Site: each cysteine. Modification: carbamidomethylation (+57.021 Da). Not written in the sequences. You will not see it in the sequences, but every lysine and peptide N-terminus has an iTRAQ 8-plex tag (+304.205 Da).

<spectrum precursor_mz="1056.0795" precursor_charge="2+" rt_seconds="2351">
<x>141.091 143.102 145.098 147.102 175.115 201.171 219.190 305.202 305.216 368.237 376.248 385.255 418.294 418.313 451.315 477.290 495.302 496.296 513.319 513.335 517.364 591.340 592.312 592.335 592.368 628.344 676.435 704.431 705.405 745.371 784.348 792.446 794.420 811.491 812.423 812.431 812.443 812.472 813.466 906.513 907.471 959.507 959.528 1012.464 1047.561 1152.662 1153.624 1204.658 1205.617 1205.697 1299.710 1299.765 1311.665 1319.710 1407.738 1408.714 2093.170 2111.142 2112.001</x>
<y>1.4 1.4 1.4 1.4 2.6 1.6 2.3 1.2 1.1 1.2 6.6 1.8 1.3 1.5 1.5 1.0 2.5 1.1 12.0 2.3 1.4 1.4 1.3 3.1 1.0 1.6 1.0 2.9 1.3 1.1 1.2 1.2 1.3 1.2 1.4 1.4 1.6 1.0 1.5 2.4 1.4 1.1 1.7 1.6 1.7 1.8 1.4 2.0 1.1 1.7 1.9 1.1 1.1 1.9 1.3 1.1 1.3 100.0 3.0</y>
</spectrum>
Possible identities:
1) ATNISDFVFPSN(+0.98)QPLR, 80%
2) ATN(+0.98)ISDFVFPSNQPLR, 10%
The site of the modification is ambiguous.
Precursor neutral mass: 2110.144 Da
Annotation under the best match: 368.24 y3-NH3 | 376.25 b1 | 385.26 y3 | 477.29 b2 | 495.30 y4-H2O | 496.30 y4-NH3 | 513.32 y4 | 591.34 b3 | 628.34 y5 | 704.43 b4 | 794.42 y7-H2O | 812.42 y7 | 959.51 y8 | 1047.56 parent-NH3^2+ | 1205.62 y10 | 1299.71 b9

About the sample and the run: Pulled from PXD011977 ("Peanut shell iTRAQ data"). Species sampled: Arachis hypogaea. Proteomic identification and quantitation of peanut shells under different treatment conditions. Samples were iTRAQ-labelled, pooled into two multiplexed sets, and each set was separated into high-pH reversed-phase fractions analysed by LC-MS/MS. Experimental condition: run type: fraction series; material: shell; extract: high-pH reversed-phase peptide fraction; itraq channels: mixed treatment conditions. Proteins were proteolysed with trypsin. Acquired on TripleTOF 5600.